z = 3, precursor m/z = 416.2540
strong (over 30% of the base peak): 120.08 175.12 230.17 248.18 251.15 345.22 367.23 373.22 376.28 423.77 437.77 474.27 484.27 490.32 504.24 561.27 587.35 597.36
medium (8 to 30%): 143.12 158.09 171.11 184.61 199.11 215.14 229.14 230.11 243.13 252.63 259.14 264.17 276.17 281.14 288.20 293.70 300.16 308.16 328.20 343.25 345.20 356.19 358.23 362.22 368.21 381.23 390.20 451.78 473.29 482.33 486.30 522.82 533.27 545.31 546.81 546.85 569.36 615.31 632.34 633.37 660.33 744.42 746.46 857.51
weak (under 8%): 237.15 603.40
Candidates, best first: {"[TMT6plex]-DRLFLPTR": 0.99}
Elemental formula: C54[13C]4H96N15[15N]O14 | Matched intensity: 43% | Bonds covered: 7 of 7 | Source protein: Mannose-6-phosphate isomerase (MPI, P34949) | Location: 321-328 | Protein's organism: Homo sapiens | Precursor neutral mass: 1245.740 Da | Stretches of unproven order: none
Ions assigned: 175.12 y1+; 276.17 y2+; 373.22 y3+; 486.30 y4+; 633.37 y5+; 746.46 y6+; 451.78 y7++; 345.20 b1+; 251.15 b2++; 381.23 b4++; 437.77 b5++; 158.09 y1-NH3+; 259.14 y2-NH3+; 356.19 y3-NH3+; 484.27 b2-NH3+; 597.36 b3-NH3+; 744.42 b4-NH3+; 857.51 b5-NH3+; 120.08 Imm-F; 230.17 tag ion

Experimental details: Organism(s): Homo sapiens. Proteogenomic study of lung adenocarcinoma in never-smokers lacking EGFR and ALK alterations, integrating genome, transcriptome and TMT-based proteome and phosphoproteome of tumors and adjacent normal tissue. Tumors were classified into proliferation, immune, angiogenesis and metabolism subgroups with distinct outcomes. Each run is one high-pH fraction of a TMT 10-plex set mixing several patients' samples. Recorded for this sample: material: lung tissue; clinical group: never-smoker lung adenocarcinoma without EGFR or ALK alteration; extract: tryptic peptides, high-pH reversed-phase fraction, global proteome; fraction: 10. Protein cleavage by trypsin. Spectra were acquired by HCD fragmentation; the instrument was Q Exactive.